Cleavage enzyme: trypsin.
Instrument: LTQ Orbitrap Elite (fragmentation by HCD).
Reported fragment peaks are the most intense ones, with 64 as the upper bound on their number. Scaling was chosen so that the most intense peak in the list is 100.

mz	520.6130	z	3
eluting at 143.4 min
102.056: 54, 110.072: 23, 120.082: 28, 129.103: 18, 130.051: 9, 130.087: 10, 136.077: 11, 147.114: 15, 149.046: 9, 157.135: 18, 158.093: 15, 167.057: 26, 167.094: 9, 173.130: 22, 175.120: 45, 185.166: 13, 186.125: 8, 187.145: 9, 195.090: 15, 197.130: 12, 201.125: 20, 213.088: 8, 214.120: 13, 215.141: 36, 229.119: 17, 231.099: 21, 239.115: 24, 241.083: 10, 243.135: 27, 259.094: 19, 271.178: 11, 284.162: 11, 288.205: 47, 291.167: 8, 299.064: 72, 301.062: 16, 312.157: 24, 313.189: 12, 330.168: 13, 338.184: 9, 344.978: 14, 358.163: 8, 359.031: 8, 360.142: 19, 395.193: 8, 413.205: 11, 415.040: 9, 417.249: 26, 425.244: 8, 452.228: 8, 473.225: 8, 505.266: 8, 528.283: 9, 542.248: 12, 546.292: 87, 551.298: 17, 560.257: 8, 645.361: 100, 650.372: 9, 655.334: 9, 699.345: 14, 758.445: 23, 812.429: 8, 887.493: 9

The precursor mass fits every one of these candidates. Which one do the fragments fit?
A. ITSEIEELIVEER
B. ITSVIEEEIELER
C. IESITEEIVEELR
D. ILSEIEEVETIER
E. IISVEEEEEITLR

C, namely IESITEEIVEELR. Compare the matched b and y ions: 5 for A, 4 for B, 9 for C, 2 for D and 2 for E.

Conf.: 0.99
Ions assigned: 102.056 [imm E]; 158.093 [y1-NH3]; 175.120 [y1]; 215.141 [a2]; 243.135 [b2]; 271.178 [y2-NH3]; 288.205 [y2]; 312.157 [b3-H2O]; 330.168 [b3]; 358.163 [int. VEE]; 360.142 [int. TEE]; 417.249 [y3]; 425.244 [b4-H2O]; 473.225 [int. ITEE]; 528.283 [y4-H2O]; 546.292 [y4]; 645.361 [y5]; 655.334 [b6-H2O]; 758.445 [y6]; 887.493 [y7]
Likely interfering peptide: THVNVVVIGHVDSGK (3+, m/z 520.96): 147.114 [y1]; 239.115 [b2]; 291.167 [y3]; 338.184 [b3]; 452.228 [b4]; 505.266 [y5]; 551.298 [b5]; 699.345 [y7]; 812.429 [y8]